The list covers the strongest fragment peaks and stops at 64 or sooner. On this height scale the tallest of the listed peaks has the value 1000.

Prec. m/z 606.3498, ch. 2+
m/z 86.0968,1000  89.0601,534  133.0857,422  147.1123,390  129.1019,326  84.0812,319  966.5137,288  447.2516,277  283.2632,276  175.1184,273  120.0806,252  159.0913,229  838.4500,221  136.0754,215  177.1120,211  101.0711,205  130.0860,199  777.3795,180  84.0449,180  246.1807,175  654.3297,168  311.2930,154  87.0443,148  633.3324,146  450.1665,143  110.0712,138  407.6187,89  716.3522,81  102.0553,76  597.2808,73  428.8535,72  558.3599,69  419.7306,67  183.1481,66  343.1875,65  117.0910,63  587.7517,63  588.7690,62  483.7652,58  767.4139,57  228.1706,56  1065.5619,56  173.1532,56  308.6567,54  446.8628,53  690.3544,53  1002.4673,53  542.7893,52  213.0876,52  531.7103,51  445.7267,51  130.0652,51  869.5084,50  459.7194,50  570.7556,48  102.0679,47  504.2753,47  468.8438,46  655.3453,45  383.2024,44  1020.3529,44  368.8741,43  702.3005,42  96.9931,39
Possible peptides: {"WRPVDLAQVK": "99%"}
Mods: none
Molecular formula: C56H90N16O14
Precursor mass error: +2.3 ppm
Cleavages seen: 6 of 9
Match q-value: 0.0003
Order not shown by the fragments: W1-R2, P3-D5
Fragment matches: Imm-L/I (86.0968) | y1 (147.1123) | y1-H2O (129.1019) | Imm-K-NH3 (84.0812) | b8 (966.5137) | Imm-W (159.0913) | b7 (838.4500) | Imm-Q (101.0711) | y1-NH3 (130.0860) | Imm-Q-NH3 (84.0449) | y2 (246.1807) | b5 (654.3297) | y5 (558.3599) | b7 2+ (419.7306) | b2 (343.1875) | b8 2+ (483.7652) | b6 (767.4139) | y2-H2O (228.1706) | y8 (869.5084)

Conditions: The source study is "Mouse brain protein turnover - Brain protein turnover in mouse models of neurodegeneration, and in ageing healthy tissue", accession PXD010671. The biological material was derived from Mus musculus. The study combines metabolic labelling of live mice with heavy lysine (K6) and proteomic profiling to measure protein turnover and abundance in brain and spinal cord. Mouse models of neurodegeneration (TgCRND8, App NL-F knockin, SOD1-G93A) at presymptomatic and symptomatic ages are compared with age-matched wild-type mice, and ageing wild-type mice are also compared. Sample conditions: medium: heavy lysine (13C6-lysine) diet. Enzyme used for proteolysis: trypsin. Mass spectrometer Q Exactive, fragmentation HCD.